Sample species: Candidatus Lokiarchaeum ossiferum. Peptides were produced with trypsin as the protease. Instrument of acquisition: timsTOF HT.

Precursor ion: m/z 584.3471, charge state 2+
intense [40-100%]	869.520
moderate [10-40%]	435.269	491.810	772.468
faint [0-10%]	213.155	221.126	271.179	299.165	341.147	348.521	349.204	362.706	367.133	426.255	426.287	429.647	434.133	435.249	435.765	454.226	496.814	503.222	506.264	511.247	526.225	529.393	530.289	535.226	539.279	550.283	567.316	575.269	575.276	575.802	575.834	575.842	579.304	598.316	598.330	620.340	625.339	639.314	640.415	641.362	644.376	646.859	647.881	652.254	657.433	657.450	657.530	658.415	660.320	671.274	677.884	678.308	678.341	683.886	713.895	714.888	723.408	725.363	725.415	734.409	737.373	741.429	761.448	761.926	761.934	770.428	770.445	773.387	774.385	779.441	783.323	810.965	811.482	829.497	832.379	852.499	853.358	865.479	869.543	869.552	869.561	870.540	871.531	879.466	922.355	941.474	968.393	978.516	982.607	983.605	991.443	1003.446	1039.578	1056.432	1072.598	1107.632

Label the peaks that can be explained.
271.179 [a3] | 341.147 [int(PDQ)] | 426.255 [y7-H2O(2+)] | 435.269 [y7(2+)] | 491.810 [y8(2+)] | 511.247 [b5] | 567.316 [int(PDQII)] | 575.834 [prec-NH3(2+)] | 639.314 [b6] | 640.415 [y5-NH3] | 657.433 [y5] | 772.468 [y6] | 852.499 [y7-NH3] | 865.479 [b8] | 869.520 [y7] | 982.607 [y8]

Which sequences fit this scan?
* ANIPDQIIRK | very strong

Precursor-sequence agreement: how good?
Referenced to the computed m/z of 584.3459, the error is +2.1 ppm.

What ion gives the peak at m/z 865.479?
mz=865.479; ion=b8; description=the first 8 residues (ANIPDQII), charge 1+

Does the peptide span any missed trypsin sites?
1, C-terminal to R9.

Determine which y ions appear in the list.
y5, y6, y7 and y8.